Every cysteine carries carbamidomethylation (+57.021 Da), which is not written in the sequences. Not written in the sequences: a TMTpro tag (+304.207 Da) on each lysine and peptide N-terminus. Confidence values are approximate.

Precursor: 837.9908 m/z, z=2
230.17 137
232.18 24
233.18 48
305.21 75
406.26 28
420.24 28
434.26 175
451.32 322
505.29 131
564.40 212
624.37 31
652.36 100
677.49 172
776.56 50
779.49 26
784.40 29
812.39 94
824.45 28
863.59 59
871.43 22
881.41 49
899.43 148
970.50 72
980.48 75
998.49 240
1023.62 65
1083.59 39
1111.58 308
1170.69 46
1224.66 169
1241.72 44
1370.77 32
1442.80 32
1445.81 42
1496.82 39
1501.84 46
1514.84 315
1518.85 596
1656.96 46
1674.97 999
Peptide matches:
#1 EAFCSVIIK: near certain
Modified residues: only the fixed ones
Elemental formula: C64[13C]14H129N13[15N]4O20S
Mass error: -0.1 ppm
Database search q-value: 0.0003
Protein match: Titin (TTN, A0A9F5I8Y1)
Observed mass: 1673.967 Da
Order taken from the database: none
Ions assigned:
230.17 137 (unknown)
232.18 24 (unknown)
233.18 48 (unknown)
305.21 75 (cleaved tag)
406.26 28 (a1)
420.24 28 (unknown)
434.26 175 (b1)
451.32 322 (y1)
505.29 131 (b2)
564.40 212 (y2)
624.37 31 (a3)
652.36 100 (b3)
677.49 172 (y3)
776.56 50 (y4)
779.49 26 (unknown)
784.40 29 (a4)
812.39 94 (b4)
824.45 28 (unknown)
863.59 59 (y5)
871.43 22 (a5)
881.41 49 (b5-H2O)
899.43 148 (b5)
970.50 72 (a6)
980.48 75 (b6-H2O)
998.49 240 (b6)
1023.62 65 (y6)
1083.59 39 (a7)
1111.58 308 (b7)
1170.69 46 (y7)
1224.66 169 (b8)
1241.72 44 (y8)
1370.77 32 (unknown)
1442.80 32 (unknown)
1445.81 42 (unknown)
1496.82 39 (unknown)
1501.84 46 (unknown)
1514.84 315 (unknown)
1518.85 596 (unknown)
1656.96 46 (unknown)
1674.97 999 (prec)

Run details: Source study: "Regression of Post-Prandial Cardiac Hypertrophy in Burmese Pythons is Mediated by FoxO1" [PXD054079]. This sample is of Python bivittatus origin. Conditions of this sample: material: heart ventricle tissue; mixed: pooled feeding timepoints (TMT multiplex). The peptides result from digestion with trypsin. The measurements were made on Q Exactive HF-X. These are deconvoluted peaks, so an ion of higher charge, the precursor included, can appear at its 1+ m/z.